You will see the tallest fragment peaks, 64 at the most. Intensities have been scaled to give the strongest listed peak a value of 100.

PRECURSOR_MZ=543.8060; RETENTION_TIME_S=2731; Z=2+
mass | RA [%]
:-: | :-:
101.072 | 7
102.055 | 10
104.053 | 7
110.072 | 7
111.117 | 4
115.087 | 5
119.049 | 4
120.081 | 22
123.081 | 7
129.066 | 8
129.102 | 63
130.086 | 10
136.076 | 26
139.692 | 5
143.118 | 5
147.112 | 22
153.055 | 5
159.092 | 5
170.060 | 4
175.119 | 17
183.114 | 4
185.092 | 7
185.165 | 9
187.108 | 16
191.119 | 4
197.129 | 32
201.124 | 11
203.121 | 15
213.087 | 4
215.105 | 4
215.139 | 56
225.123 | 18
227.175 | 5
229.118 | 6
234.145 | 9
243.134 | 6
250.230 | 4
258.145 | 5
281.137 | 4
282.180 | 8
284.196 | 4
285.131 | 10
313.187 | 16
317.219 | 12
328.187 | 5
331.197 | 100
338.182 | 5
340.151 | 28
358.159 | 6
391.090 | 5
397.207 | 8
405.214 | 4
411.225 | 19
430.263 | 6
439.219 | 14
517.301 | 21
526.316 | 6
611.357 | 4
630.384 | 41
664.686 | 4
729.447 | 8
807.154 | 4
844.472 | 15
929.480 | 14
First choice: EIDVISVPSK (0.99)
Mods: none
Molecular formula: C48H83N11O17
Theoretical neutral mass: 1085.5968 Da
Explained intensity: 64%
Bond coverage: 8 of 9
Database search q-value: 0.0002
Source protein: Kinesin-like protein KIF2C (Kif2c, Q922S8)
Precursor neutral mass: 1085.597 Da
Explained peaks: y3 = 331.197, y1-H2O = 129.102, a2 = 215.139, y6 = 630.384, int VP = 197.129, b3-H2O = 340.151, y1 = 147.112, y5 = 517.301, b2-H2O = 225.123, int SV = 187.108, y3-H2O = 313.187, y8 = 844.472, b4-H2O = 439.219, int IS = 201.124, y1-NH3 = 130.086, a1 = 102.055, y2 = 234.145, y7 = 729.447, int PS = 185.092, b3 = 358.159, int ID = 229.118, b2 = 243.134, y4 = 430.263, int IDV = 328.187, int IS-H2O = 183.114

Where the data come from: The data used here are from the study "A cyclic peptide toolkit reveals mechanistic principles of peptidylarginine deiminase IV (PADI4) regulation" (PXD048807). This sample is of Mus musculus origin. Digest: trypsin. Mass spectrometer Q Exactive, fragmentation HCD.